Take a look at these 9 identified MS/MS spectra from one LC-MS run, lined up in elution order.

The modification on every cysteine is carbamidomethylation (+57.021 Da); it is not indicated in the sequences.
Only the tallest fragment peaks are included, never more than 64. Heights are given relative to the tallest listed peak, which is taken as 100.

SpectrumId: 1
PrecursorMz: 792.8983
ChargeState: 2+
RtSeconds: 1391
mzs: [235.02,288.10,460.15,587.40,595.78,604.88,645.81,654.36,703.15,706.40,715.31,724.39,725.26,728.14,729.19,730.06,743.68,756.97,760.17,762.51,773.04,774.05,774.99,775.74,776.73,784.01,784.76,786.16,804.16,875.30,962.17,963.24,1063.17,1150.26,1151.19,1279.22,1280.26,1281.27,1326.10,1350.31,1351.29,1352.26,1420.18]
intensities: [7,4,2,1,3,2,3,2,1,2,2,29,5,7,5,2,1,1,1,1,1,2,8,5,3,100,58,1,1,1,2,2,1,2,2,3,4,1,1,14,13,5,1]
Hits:
1. HPAESTSATNETVLK (confidence 99%)
Order not shown by the fragments: S5-T9, N10-E11, T12-K15
Fragment matches:
460.15  y4
703.15  y6
1150.26  y11
1279.22  y12
1350.31  y13
724.39  y14^2
235.02  b2
288.10  b3-H2O
784.01  prec-H2O^2
1151.19  y11 isotope
1351.29  y13 isotope

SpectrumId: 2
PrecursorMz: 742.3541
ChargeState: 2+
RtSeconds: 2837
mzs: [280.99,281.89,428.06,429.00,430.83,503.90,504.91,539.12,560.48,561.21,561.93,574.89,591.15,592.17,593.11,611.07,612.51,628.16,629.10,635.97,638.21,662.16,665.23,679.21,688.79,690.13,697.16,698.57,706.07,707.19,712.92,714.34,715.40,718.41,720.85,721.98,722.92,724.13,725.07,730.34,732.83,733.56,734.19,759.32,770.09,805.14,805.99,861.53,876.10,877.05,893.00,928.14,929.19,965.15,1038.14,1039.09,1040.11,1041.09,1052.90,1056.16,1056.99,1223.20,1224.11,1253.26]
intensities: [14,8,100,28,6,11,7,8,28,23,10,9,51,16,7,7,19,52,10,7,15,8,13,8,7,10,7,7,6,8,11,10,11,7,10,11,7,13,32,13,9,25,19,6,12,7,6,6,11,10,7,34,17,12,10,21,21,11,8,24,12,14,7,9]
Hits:
1. FLGNSCDVYPVGR (confidence 99%)
Order not shown by the fragments: F1-L2, G3-S5, P10-R13
Fragment matches:
428.06  y4
591.15  y5
690.13  y6
805.14  y7
965.15  y8
1223.20  y11
679.21  b6
893.00  b8
1056.16  b9
662.16  b6-NH3
876.10  b8-NH3
1038.14  b9-H2O
1039.09  b9-NH3
429.00  y4 isotope
592.17  y5 isotope
1056.99  b9 isotope
1224.11  y11 isotope

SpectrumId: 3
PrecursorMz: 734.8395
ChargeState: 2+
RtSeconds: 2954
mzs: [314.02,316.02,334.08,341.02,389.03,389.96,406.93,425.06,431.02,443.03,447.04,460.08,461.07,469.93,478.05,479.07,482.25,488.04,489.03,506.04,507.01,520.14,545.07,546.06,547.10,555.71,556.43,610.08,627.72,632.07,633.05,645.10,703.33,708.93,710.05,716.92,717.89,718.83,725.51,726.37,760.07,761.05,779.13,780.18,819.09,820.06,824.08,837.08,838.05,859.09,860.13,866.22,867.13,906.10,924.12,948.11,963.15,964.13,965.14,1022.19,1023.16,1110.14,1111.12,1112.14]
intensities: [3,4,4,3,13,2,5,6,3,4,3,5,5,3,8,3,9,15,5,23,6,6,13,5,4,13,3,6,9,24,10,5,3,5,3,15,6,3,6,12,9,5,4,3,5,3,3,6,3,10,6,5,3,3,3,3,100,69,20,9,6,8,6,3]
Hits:
1. VDGSFPSFSPTGDR (confidence 99%)
Order not shown by the fragments: V1-D2, G3-S4, P10-R14
Fragment matches:
545.07  y5
632.07  y6
779.13  y7
866.22  y8
963.15  y9
482.25  y9^2
1110.14  y10
555.71  y10^2
627.72  y12^2
506.04  b5
837.08  b8
924.12  b9
431.02  y4-NH3
341.02  b4-H2O
488.04  b5-H2O
819.09  b8-H2O
906.10  b9-H2O
478.05  a5
489.03  b5-H2O isotope
507.01  b5 isotope
546.06  y5 isotope
633.05  y6 isotope
820.06  b8-H2O isotope
838.05  b8 isotope
867.13  y8 isotope
964.13  y9 isotope
1111.12  y10 isotope

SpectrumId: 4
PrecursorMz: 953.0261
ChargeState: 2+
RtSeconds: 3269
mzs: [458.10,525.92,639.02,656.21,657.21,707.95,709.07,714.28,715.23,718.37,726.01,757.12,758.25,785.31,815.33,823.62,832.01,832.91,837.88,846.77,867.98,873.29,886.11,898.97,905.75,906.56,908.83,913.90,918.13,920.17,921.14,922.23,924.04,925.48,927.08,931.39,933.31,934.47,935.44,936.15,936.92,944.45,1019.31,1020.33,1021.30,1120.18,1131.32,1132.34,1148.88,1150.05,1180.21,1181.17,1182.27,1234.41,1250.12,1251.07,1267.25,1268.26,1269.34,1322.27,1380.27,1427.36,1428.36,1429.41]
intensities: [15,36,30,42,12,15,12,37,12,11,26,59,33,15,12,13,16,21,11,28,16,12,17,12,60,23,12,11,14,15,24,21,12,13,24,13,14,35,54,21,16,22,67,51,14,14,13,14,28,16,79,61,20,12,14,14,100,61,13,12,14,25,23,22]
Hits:
1. GLAVENSSQPHGLELIIK (confidence 99%)
Order not shown by the fragments: G1-L2, A3-E5, N6-Q9, P10-H11, G12-K18
Fragment matches:
785.31  y7
1019.31  y9
718.37  y13^2
867.98  y16^2
823.62  b16^2 or y15-H2O^2
1020.33  y9 isotope

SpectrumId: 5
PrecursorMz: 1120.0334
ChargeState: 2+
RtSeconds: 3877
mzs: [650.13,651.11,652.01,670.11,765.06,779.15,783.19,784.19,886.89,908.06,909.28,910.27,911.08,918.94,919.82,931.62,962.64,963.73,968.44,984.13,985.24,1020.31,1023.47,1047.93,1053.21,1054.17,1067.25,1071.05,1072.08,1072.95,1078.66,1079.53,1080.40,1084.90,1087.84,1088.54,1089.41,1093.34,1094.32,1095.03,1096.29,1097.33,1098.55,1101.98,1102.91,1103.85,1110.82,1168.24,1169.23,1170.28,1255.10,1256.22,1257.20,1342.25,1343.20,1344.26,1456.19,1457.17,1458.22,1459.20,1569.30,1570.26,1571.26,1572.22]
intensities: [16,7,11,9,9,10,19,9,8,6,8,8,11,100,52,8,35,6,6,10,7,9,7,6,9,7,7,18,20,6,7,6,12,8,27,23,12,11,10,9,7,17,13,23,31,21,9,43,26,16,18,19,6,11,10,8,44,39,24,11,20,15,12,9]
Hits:
1. LSDSPGLINSSPYEEGWM[+15.9949]IK (confidence 99%)
Order not shown by the fragments: L1-D3, P5-L7, S11-Y13, G16-K20
Fragment matches:
650.13  y5
779.15  y6
908.06  y7
1255.10  y10
1342.25  y11
1456.19  y12
1569.30  y13
918.94  y16^2
962.64  y17^2
670.11  b7
783.19  b8
984.13  b10
652.01  b7-H2O
765.06  b8-H2O
1053.21  b11-H2O or y8-H2O
1071.05  y8 or b11
1168.24  y9 or b12
1110.82  prec-H2O^2
651.11  y5 isotope
784.19  b8 isotope
985.24  b10 isotope
1343.20  y11 isotope
1457.17  y12 isotope
1570.26  y13 isotope

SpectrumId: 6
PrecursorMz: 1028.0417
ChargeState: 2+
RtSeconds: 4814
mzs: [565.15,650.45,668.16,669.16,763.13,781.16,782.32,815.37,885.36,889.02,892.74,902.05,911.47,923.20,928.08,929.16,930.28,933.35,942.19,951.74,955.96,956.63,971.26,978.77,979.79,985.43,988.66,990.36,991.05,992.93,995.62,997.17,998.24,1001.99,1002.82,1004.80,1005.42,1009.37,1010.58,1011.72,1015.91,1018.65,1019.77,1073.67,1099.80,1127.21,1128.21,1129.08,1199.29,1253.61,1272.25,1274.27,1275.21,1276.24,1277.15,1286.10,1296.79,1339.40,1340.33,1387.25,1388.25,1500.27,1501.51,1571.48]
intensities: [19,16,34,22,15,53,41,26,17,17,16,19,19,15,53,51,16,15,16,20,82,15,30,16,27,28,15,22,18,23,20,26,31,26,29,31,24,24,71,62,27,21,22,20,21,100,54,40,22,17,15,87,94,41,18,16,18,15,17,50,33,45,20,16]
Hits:
1. SPEGIAIIFPAAGDEAIDLR (confidence 90%)
Order not shown by the fragments: S1-I5, A6-I7, P10-D14, E15-R20
Fragment matches:
1127.21  y11
1274.27  y12
1387.25  y13
1571.48  y15
668.16  b7
781.16  b8
928.08  b9
1339.40  b14
942.19  y9-NH3
763.13  b8-H2O
1018.65  prec-H2O^2
1128.21  y11 isotope
1388.25  y13 isotope

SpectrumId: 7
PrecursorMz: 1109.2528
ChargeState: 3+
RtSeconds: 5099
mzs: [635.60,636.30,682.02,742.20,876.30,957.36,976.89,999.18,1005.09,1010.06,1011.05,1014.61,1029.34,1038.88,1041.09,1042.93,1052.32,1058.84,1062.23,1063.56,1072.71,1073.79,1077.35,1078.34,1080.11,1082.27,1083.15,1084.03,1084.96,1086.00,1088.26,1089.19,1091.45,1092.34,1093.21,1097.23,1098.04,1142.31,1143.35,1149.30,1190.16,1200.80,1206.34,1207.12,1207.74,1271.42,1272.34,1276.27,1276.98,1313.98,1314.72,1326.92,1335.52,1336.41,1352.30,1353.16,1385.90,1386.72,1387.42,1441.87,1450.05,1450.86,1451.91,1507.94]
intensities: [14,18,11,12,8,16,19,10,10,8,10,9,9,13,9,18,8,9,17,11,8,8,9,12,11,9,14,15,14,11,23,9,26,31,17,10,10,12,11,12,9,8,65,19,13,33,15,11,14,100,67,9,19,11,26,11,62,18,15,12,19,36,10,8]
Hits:
1. EALLETQEDESEGADILLVKPGLPYLDVIR (confidence 90%)
Order not shown by the fragments: E1-L3, L4-E5, E10-S11, G13-L17, L18-K20, P21-R30
Fragment matches:
742.20  y13^2
976.89  y18^2
1041.09  y19^2
1149.30  y21^2
1206.34  y22^2
1271.42  y23^2
1335.52  y24^2
1385.90  y25^2
1005.09  y27^3
1029.34  b9
1092.34  b20^2

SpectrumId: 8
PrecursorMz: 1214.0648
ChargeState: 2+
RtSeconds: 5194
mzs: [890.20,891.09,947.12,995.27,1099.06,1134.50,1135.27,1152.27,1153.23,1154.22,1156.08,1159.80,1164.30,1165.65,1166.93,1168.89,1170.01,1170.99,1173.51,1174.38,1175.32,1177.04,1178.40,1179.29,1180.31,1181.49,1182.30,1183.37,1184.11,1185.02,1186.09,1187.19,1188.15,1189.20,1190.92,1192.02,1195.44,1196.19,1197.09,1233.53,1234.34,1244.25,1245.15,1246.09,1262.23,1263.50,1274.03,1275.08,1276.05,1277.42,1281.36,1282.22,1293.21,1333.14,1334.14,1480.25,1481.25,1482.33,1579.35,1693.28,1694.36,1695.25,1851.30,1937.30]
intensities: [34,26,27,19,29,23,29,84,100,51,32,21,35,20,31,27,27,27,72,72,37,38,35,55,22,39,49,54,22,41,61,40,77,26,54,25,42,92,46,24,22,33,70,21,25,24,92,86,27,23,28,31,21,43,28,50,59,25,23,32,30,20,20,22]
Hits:
1. NM[+15.9949]GTASGVNVFAQMIEEADGLEK (confidence 90%)
Order not shown by the fragments: N1-A12, M14-I15, E16-K23
Fragment matches:
890.20  y8
1134.50  y10
1165.65  b12

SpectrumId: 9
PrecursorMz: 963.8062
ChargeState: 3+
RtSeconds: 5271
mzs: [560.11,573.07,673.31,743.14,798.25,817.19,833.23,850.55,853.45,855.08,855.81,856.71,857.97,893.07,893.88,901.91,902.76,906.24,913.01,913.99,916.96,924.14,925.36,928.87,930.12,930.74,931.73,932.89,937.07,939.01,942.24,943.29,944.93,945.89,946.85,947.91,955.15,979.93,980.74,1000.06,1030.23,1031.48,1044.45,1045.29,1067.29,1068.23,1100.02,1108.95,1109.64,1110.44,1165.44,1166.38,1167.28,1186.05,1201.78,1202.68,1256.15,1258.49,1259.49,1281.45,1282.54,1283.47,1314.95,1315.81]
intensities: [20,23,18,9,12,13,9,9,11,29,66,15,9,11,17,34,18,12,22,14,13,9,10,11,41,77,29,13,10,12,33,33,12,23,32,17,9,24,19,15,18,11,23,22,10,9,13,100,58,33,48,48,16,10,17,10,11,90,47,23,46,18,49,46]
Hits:
1. M[+15.9949]IIDAIEEVGGIFVVTADHGNAEDMVK (confidence 99%)
Order not shown by the fragments: M1-I2, D4-A5, G11-I12, F13-K27
Fragment matches:
817.19  y15^2
901.91  y17^2
930.74  y18^2
979.93  y19^2
1044.45  y20^2
1108.95  y21^2
1165.44  y22^2
1258.49  y24^2
1314.95  y25^2
560.11  b5
673.31  b6
1100.02  b21^2 or y21-H2O^2

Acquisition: Untargeted LC-MS runs of samples labelled Opuntia (prickly pear cactus), in two groups coded E and EndoR that were acquired on different occasions. Proteolytic enzyme: trypsin. MS/MS fragmentation: CID. Expect fragment mass errors of up to 0.5 m/z.